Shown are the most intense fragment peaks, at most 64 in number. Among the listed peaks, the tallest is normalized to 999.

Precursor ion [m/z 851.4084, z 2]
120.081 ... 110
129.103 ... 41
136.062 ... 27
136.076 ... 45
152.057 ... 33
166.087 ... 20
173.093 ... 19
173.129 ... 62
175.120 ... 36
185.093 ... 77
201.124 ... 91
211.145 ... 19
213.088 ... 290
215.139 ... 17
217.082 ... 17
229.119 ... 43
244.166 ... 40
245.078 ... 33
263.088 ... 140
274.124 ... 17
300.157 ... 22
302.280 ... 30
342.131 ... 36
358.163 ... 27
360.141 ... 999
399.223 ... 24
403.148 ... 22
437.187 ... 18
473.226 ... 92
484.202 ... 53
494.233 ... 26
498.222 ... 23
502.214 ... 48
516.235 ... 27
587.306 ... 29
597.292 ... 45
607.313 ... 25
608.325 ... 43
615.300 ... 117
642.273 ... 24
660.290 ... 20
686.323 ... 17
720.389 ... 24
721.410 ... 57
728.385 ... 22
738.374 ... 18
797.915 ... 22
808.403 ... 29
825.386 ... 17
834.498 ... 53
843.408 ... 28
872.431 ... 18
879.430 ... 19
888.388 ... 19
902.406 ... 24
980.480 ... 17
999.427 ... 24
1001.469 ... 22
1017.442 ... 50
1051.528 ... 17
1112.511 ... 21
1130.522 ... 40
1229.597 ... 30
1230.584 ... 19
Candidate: DIQ[Deamidated]SGISEGEIVIPDE - 99%
Modifications: deamidation on Q3 | Formula: C72H116N16O31 | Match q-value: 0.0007 | Protein: 60S ribosomal protein L12 (Esi_0194_0014, D7FPM0) | Location: 150-165 | Taxon: Ectocarpus siliculosus | Precursor neutral mass: 1700.802 Da | Stretches of unproven order: D1-I2, S4-G5, S7-G9, D15-E16
Fragment ions: int(PD-CO) = 185.093, a2 = 201.124, int(IP) = 211.145, int(PD) = 213.088, int(Q[Deamidated]S) = 217.082, b2 = 229.119, y2-H2O = 245.078, y2 = 263.088, int(GEI) = 300.157, y3-H2O = 342.131, b3 = 358.163, y3 = 360.141, int(GEIV) = 399.223, int(SEGE) = 403.148, y4 = 473.226, b5-H2O = 484.202, b5 = 502.214, a6 = 587.306, b6-H2O = 597.292, b6 = 615.300, b9 = 888.388, b10-H2O = 999.427, b10 = 1017.442, b11-H2O = 1112.511, b11 = 1130.522, b12 = 1229.597

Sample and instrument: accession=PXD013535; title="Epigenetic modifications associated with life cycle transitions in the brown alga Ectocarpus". Origin (species): Ectocarpus siliculosus. The sample: strain: Ec32; material: histones from isolated nuclei; extract: acid-extracted histones, SDS-PAGE gel band, protease digest. The digest was prepared with trypsin. These are HCD spectra acquired on Q Exactive HF-X.